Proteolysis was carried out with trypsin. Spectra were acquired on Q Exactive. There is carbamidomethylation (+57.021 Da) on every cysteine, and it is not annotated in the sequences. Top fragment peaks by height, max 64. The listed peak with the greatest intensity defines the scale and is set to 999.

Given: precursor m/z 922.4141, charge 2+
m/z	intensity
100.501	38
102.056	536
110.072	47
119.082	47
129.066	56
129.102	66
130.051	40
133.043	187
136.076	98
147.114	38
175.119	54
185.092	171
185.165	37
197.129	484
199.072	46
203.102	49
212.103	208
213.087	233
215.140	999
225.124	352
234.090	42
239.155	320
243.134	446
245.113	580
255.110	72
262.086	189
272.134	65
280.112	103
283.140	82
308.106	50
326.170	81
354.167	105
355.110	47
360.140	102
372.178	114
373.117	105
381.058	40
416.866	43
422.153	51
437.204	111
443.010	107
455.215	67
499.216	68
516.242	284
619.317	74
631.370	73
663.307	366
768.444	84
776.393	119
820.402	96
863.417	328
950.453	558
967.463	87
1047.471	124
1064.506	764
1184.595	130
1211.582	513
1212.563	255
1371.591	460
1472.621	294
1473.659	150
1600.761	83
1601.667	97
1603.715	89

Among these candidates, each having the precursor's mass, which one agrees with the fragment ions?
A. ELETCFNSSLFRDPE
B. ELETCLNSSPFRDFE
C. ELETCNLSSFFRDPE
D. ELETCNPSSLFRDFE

Option A.

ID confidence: almost certain, 99%
Annotated peaks:
m/z 102.056: a1+
m/z 130.051: y1-H2O+
m/z 133.043: Imm-C(cam)
m/z 185.092: DP-CO internal
m/z 213.087: DP internal
m/z 215.140: a2+
m/z 225.124: b2-H2O+
m/z 234.090: TC-CO internal
m/z 243.134: b2+
m/z 245.113: y2+
m/z 262.086: TC internal
m/z 272.134: RD internal
m/z 280.112: CF-CO internal
m/z 308.106: CF internal
m/z 354.167: b3-H2O+
m/z 360.140: y3+
m/z 372.178: b3+
m/z 455.215: b4-H2O+
m/z 499.216: y4-NH3+
m/z 516.242: y4+
m/z 663.307: y5+
m/z 776.393: y6+
m/z 863.417: y7+
m/z 950.453: y8+
m/z 1047.471: y9-NH3+
m/z 1064.506: y9+
m/z 1211.582: y10+
m/z 1371.591: y11+
m/z 1472.621: y12+
m/z 1601.667: y13+